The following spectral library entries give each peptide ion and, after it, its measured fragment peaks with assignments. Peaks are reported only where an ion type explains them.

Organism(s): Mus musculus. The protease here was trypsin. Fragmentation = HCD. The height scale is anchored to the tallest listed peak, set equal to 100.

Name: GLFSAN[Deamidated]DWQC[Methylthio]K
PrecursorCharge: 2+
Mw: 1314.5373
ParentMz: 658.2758
mz_array: [143.118, 147.113, 159.076, 159.092, 171.113, 207.113, 217.097, 235.108, 288.134, 296.110, 302.098, 306.145, 315.146, 318.181, 387.202, 405.212, 406.158, 407.141, 417.141, 424.168, 456.173, 458.241, 488.178, 545.199, 564.219, 573.224, 610.248, 649.271, 725.274, 822.293, 823.277, 840.301, 893.331, 894.320, 911.338, 980.360, 998.370, 1127.425, 1145.440]
intensity_array: [43, 5, 3, 8, 24, 25, 13, 22, 7, 18, 1, 1, 5, 14, 5, 6, 6, 8, 3, 12, 1, 1, 3, 4, 5, 3, 32, 1, 24, 3, 4, 73, 1, 1, 71, 7, 100, 6, 36]
assignment: ["a2", "y1", "internal SA", "W immonium", "b2", "internal FS-CO", "internal FS-H2O", "internal FS", "internal FSA-H2O", "y2", "internal AN[Deamidated]D", "internal FSA", "internal WQ", "b3", "b4-H2O", "b4", "y3-H2O", "y3-NH3", "internal N[Deamidated]DW", "y3", "y7 2+", "b5-H2O", "internal AN[Deamidated]DW", "internal N[Deamidated]DWQ", "y9-H2O 2+", "y9 2+", "y4", "precursor-H2O 2+", "y5", "y6-H2O", "y6-NH3", "y6", "y7-H2O", "y7-NH3", "y7", "y8-H2O", "y8", "y9-H2O", "y9"]
Est. probability: 99%

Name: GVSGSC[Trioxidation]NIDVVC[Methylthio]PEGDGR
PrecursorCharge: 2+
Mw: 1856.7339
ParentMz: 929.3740
mz_array: [157.097, 175.119, 199.107, 226.119, 227.103, 228.134, 232.094, 232.140, 244.129, 329.156, 343.160, 347.169, 360.188, 388.182, 404.189, 410.098, 521.166, 533.232, 612.273, 613.259, 630.284, 636.194, 653.220, 749.282, 761.270, 762.258, 766.303, 779.281, 860.339, 864.306, 878.349, 881.328, 977.418, 1092.444, 1205.528, 1319.580]
intensity_array: [2, 6, 1, 1, 2, 2, 1, 28, 4, 1, 1, 2, 1, 2, 17, 5, 2, 1, 1, 4, 49, 6, 10, 2, 5, 3, 4, 100, 1, 4, 53, 4, 31, 63, 21, 7]
assignment: ["b2", "y1", "internal PE-CO", "b3-H2O", "internal PE", "internal NI", "internal SGS", "y2", "b3", "y3-H2O", "internal NID", "y3", "a5", "b5", "y4", "internal GSC[Trioxidation]N", "b6-H2O", "y5", "y6-H2O", "y6-NH3", "y6", "b7-NH3", "b7", "b8-NH3", "y7-H2O", "y7-NH3", "b8", "y7", "y8-H2O", "b9-NH3", "y8", "b9", "y9", "y10", "y11", "y12"]
Est. probability: 90%